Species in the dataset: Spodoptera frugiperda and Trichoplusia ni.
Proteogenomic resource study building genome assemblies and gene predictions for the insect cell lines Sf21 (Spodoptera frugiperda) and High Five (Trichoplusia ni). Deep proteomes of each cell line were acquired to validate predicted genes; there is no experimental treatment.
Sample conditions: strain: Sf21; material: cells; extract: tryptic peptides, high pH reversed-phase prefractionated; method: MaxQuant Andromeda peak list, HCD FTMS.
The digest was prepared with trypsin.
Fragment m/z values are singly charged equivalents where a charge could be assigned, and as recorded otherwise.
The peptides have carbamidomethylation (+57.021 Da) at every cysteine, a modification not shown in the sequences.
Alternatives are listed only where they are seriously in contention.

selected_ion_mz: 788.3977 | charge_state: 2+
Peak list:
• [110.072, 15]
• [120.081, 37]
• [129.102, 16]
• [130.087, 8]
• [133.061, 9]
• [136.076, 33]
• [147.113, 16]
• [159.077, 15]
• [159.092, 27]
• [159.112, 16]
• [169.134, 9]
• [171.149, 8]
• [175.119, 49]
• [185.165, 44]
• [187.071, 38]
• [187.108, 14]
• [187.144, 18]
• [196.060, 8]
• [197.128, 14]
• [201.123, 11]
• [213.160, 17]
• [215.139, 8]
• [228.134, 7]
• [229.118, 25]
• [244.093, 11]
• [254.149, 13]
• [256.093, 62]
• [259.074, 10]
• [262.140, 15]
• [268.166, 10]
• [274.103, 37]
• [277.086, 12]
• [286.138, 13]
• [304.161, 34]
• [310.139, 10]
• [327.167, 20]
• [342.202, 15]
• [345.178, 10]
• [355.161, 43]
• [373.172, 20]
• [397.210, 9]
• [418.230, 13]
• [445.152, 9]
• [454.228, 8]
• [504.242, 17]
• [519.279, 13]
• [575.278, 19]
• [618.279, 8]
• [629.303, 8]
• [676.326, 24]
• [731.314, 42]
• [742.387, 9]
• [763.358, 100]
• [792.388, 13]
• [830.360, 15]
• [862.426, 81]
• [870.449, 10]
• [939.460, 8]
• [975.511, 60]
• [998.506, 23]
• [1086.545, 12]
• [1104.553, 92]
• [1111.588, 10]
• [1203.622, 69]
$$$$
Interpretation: GESVVELVSTAAEER - 0.99
Molecular formula: C65H110N18O27; Precursor error: +1.3 ppm; Bond coverage: 12 of 14; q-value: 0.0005; Precursor neutral mass: 1574.781 Da; Stretches of unproven order: G1-E2, A12-E13
Annotation: a2+ (159.08) | int. SV-CO (159.11) | y1+ (175.12) | int. LV-CO (185.17) | b2+ (187.07) | int. SV (187.11) | int. VE-CO (201.12) | int. LV (213.16) | int. VE (229.12) | b3-H2O+ (256.09) | b3+ (274.10) | y2+ (304.16) | int. VEL (342.20) | a4+ (345.18) | b4-H2O+ (355.16) | b4+ (373.17) | b5-H2O+ (454.23) | y4+ (504.24) | y5+ (575.28) | y6+ (676.33) | y7+ (763.36) | y8+ (862.43) | y9+ (975.51) | y10-H2O+ (1086.55) | y10+ (1104.55) | y11+ (1203.62)